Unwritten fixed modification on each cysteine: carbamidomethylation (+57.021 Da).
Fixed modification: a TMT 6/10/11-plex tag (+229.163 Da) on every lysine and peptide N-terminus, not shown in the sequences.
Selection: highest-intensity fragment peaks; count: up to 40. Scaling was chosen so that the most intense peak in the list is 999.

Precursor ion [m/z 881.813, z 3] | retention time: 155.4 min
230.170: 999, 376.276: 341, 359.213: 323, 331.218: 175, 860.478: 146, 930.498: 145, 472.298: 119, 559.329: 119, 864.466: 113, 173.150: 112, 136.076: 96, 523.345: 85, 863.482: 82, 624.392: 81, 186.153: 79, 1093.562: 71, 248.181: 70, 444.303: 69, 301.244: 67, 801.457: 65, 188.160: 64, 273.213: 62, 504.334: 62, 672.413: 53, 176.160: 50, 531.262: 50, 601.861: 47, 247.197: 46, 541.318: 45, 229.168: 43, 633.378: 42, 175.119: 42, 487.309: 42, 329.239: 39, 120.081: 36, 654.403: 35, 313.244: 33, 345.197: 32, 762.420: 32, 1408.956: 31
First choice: EISLEEYVANM(+15.99)KEEQK [99%]
Modifications: oxidation on M11 | Calculated mass: 2642.4082 Da | Bonds covered: 11 of 15 | Source protein: Histidine kinase/HSP90-like ATPase domain-containing protein (EMIHUDRAFT_449776, R1D521) | Organism: Emiliania huxleyi | Order not fixed by the main ion series: V8-K12
Assignments:
136.076 → imm(Y)
230.170 → intact tag
331.218 → a1
359.213 → b1
376.276 → y1
444.303 → a2
472.298 → b2
487.309 → y2-NH3
504.334 → y2
541.318 → b3-H2O
559.329 → b3
633.378 → y3
654.403 → b4-H2O
672.413 → b4
762.420 → y4
801.457 → b5
860.478 → parent-CH4SO³⁺
930.498 → b6
1093.562 → b7

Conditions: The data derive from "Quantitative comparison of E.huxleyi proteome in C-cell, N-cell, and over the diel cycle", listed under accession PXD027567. Sample species: Emiliania huxleyi. The protease here was trypsin. Spectra from Q Exactive HF, fragmentation method HCD.